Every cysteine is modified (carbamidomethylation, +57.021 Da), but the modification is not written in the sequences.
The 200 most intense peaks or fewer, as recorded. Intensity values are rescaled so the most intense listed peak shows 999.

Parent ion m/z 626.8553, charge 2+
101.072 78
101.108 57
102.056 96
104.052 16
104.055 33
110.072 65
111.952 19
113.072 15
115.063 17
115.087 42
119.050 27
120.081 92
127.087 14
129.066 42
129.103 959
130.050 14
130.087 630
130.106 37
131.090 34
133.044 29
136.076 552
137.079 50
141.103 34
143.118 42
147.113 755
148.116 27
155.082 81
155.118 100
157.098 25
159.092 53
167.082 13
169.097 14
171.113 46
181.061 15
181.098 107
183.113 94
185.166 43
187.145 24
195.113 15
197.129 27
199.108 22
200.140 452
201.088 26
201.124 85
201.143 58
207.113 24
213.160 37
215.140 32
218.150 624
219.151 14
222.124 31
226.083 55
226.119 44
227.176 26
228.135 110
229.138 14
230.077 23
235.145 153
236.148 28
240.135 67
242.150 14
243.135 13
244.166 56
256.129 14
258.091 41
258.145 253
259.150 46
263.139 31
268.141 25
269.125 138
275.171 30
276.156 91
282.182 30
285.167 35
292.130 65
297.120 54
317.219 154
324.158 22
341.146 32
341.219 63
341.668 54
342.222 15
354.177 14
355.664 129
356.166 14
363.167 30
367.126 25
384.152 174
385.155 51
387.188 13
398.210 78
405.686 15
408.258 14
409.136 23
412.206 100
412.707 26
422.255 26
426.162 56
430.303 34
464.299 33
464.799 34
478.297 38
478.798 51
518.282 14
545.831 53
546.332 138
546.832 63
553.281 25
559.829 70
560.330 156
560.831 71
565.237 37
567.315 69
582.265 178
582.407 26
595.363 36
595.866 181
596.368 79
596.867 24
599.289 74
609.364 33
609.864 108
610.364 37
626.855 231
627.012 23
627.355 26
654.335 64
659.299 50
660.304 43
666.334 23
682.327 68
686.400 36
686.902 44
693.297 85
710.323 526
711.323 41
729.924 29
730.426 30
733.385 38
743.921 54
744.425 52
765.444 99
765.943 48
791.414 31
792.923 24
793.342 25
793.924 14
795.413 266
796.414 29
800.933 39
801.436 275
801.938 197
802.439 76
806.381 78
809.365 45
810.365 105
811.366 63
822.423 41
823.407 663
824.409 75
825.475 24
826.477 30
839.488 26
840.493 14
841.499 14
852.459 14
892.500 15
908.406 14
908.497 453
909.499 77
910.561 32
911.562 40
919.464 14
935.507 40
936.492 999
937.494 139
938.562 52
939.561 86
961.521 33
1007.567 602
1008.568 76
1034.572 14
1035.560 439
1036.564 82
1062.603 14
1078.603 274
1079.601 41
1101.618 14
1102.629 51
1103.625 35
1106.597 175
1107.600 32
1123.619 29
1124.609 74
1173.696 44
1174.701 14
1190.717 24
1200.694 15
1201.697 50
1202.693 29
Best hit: (pyro)-QNAERQLLVAK [high, 99%]
Formula: C54H93N17O17
Calculated mass: 1251.6935 Da
Precursor mass error: +2.0 ppm
Backbone bonds with an ion: 9 of 10
Species: Mus musculus
Neutral mass: 1251.696 Da
Order not shown by the fragments: Q1-N2
Assignments: 101.072: imm Q, 101.108: imm K, 102.056: imm E, 129.103: y(1)-H2O, 130.087: y(1)-NH3, 130.106: y(1)-H2O M+1, 131.090: y(1)-NH3 M+1, 143.118: int. VA-CO, 147.113: y(1), 148.116: y(1) M+1, 171.113: int. VA, 185.166: int. LV-CO, 200.140: y(2)-H2O, 201.088: int. AE, 201.124: y(2)-NH3, 201.143: y(2)-H2O M+1, 213.160: int. LV, 218.150: y(2), 226.083: b(2), 227.176: int. LL, 242.150: int. QL, 269.125: a(3), 285.167: int. RQ, 297.120: b(3), 317.219: y(3), 355.664: b(6)++, 356.166: b(6)++ M+1, 409.136: b(4)-NH3, 412.206: b(7)++, 412.707: b(7)++ M+1, 426.162: b(4), 430.303: y(4), 478.798: y(8)++, 518.282: b(9)++, 565.237: b(5)-NH3, 582.265: b(5), 626.855: prec++, 627.355: prec++ M+1, 682.327: a(6), 693.297: b(6)-NH3, 710.323: b(6), 711.323: b(6) M+1, 795.413: a(7), 796.414: a(7) M+1, 806.381: b(7)-NH3, 823.407: b(7), 824.409: b(7) M+1, 908.497: a(8), 909.499: a(8) M+1, 919.464: b(8)-NH3, 936.492: b(8), 937.494: b(8) M+1, 939.561: y(8)-NH3, 1007.567: a(9), 1008.568: a(9) M+1, 1035.560: b(9), 1036.564: b(9) M+1, 1078.603: a(10), 1079.601: a(10) M+1, 1106.597: b(10), 1107.600: b(10) M+1

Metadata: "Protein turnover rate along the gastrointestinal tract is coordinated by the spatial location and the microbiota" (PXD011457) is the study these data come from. organism=Mus musculus. The sample: fraction: SAX fraction pH 11. Enzyme used for proteolysis: trypsin. Fragmentation technique: HCD.